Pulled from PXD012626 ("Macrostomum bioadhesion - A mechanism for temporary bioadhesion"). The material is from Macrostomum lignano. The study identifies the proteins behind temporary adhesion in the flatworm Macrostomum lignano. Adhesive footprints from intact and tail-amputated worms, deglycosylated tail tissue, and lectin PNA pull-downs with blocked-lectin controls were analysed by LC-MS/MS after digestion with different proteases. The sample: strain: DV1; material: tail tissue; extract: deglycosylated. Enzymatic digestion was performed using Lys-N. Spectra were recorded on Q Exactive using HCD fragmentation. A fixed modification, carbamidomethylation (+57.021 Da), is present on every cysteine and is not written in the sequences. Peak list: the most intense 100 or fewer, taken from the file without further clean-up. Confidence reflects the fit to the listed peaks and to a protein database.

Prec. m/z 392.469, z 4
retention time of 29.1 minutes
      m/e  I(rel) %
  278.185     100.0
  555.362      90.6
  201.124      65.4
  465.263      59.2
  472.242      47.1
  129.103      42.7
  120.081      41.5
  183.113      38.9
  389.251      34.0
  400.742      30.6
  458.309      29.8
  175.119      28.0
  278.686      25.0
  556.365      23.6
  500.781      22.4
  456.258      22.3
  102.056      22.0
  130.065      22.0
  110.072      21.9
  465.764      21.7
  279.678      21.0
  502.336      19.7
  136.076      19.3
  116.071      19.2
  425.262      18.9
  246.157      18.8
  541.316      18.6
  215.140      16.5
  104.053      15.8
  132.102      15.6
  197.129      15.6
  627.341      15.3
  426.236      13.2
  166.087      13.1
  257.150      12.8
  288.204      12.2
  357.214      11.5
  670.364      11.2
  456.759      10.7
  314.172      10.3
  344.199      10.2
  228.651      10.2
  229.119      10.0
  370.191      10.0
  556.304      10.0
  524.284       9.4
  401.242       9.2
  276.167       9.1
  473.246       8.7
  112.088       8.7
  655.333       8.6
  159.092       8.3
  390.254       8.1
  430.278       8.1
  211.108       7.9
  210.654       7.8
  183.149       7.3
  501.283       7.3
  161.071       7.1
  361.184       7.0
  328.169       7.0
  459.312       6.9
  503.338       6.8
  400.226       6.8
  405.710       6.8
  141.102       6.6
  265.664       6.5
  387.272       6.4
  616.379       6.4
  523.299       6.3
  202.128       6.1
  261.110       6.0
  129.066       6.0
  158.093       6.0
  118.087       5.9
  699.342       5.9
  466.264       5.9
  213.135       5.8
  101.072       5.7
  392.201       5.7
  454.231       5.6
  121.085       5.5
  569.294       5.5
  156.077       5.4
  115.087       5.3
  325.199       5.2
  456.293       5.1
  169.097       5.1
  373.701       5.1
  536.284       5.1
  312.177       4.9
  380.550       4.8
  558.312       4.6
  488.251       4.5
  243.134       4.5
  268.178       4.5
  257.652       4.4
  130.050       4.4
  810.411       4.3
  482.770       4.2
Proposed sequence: KQRLDDALAMHRL
Confidence in the match: 90%
Modified residues: none; Molecular formula: C66H115N23O19S; Matched intensity: 14%; Backbone bonds with an ion: 5 of 12; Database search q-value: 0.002; Peptide ends: one end was not made by the enzyme
Explained peaks:
101.072	imm Q
104.053	imm M
110.072	imm H
112.088	imm R-17
120.081	b2-18^2
132.102	y1
213.135	y3^2
288.204	y2
314.172	y5^2
370.191	b6-17^2
405.710	b7-17^2
425.262	y3
556.304	y4
569.294	y10-17^2
627.341	y5
810.411	b7-17